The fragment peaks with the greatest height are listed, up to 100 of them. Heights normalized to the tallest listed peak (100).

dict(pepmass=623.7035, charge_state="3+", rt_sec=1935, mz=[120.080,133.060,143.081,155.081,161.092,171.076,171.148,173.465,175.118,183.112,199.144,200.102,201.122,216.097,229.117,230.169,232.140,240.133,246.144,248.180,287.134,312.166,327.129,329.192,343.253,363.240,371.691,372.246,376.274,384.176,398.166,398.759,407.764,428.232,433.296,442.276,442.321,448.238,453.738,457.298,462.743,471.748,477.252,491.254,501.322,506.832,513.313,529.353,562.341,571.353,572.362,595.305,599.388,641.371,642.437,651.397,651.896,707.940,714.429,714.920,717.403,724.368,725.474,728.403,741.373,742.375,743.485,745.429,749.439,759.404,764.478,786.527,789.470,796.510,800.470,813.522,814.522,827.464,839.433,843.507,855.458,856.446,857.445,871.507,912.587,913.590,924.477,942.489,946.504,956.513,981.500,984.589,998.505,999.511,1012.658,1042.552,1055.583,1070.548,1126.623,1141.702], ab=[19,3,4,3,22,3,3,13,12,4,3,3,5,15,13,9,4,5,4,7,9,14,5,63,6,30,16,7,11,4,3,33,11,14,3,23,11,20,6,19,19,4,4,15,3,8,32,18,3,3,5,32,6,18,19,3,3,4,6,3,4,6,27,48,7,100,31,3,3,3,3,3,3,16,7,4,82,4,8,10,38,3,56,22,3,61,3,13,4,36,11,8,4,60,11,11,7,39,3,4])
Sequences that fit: {"[TMT6plex]-LVSITAVVESQALPGR": "near certain"}
PTMs: a TMT 6/10/11-plex tag on the N-terminus
Share of listed intensity explained: 47%
Cleavages seen: 15 of 15
Organism: Chaetomium thermophilum
Peak annotations:
mz,ion
814.522,b6
329.192,y3
913.590,b7
857.445,y8
728.403,y7
956.513,y9
513.313,y5
743.485,b5
725.474,b5-H2O
442.276,y4
642.437,b4
529.353,b3
641.371,y6
796.510,b6-H2O
216.097,int. SQ
312.166,y3-NH3
229.117,int. VE
175.118,y1
1012.658,b8
442.321,b2
230.169,tag ion
287.134,int. SQA
839.433,y8-H2O
1055.583,y10
343.253,b1
201.122,int. SI
1141.702,b9
183.112,int. SI-H2O
232.140,y2
155.081,int. PG
199.144,int. VV
786.527,a6
1126.623,y11
171.148,int. VV-CO
200.102,int. QA

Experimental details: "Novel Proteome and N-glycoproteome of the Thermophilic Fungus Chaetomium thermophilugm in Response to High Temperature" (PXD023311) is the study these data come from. Biological source: Thermochaetoides thermophila. Proteolysis: trypsin. Fragmentation was carried out by HCD, with Q Exactive Plus as the instrument.